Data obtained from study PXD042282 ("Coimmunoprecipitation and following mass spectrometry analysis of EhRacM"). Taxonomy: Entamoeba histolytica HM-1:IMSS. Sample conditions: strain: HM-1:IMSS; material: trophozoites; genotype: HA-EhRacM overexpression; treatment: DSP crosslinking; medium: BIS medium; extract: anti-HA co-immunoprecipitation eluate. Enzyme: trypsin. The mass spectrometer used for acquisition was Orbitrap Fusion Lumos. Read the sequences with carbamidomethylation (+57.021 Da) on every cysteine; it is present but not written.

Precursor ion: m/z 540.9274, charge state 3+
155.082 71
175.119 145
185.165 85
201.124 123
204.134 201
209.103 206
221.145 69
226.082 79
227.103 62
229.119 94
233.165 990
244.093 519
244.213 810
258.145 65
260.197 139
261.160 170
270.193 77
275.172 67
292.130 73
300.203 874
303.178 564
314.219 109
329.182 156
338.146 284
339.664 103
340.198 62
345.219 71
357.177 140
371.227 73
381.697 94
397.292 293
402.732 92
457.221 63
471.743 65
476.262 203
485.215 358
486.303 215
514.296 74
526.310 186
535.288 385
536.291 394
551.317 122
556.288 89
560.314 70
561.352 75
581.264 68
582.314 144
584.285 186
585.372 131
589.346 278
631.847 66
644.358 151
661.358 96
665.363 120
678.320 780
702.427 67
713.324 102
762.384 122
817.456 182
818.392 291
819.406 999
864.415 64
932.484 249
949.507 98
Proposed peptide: AHEFVENENYQLK - highly likely, 90%
Calculated mass: 1619.7580 Da | Matched intensity: 13% | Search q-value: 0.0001 | Neutral mass: 1619.760 Da
Peak annotations: b(4) 485.215, b(3) 338.146, b(2) 209.103, b(5) 584.285, y(2) 260.197, y(4) 551.317, y(5) 665.363, b(6) 713.324, a(5) 556.288, y(3)-NH3 371.227, a(4) 457.221